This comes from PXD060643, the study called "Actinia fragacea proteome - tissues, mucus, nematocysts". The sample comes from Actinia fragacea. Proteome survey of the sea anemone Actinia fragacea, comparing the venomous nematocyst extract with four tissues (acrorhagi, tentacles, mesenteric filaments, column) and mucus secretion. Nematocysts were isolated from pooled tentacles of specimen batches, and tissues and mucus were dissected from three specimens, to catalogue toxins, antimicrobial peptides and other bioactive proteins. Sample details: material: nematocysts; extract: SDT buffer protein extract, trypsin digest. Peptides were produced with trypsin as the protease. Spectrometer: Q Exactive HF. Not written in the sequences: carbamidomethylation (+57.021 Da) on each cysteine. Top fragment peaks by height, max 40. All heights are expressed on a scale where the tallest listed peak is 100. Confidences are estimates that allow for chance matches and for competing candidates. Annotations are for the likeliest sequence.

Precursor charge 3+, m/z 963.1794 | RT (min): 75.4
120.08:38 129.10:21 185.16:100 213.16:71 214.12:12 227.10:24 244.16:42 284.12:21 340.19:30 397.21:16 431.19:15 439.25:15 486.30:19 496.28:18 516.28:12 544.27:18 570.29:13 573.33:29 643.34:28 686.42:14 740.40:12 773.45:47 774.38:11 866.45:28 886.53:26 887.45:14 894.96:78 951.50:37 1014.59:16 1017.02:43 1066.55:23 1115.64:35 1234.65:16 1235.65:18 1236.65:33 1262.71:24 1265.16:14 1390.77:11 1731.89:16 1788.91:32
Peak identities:
185.16 → a2
894.96 → y17 2+
213.16 → b2
773.45 → y8
1017.02 → y19 2+
244.16 → y2
120.08 → immonium F
951.50 → y18 2+
1115.64 → y11
1788.91 → y17
340.19 → internal PEL
573.33 → y6
866.45 → y16 2+
643.34 → b6
886.53 → y9
1262.71 → y12
227.10 → internal PE
1066.55 → y20 2+
129.10 → y1-H2O
284.12 → internal GPE
486.30 → y5
397.21 → internal GPEL
1731.89 → y16
1014.59 → y10
431.19 → internal FGPE
439.25 → internal PELV
686.42 → y7
570.29 → internal PELVM
1390.77 → y13
ID: VIFGPELVMLGPDEQFTQLSLSGGKPK 0.99
Molecular formula: C132H211N31O39S
Calculated mass: 2886.5201 Da
Error: -1.3 ppm
Bond coverage: 17 of 26
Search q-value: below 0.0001
Neutral mass: 2886.516 Da
Residues whose order the peaks leave open: V1-I2, F3-E6, P12-E14, G23-K25, P26-K27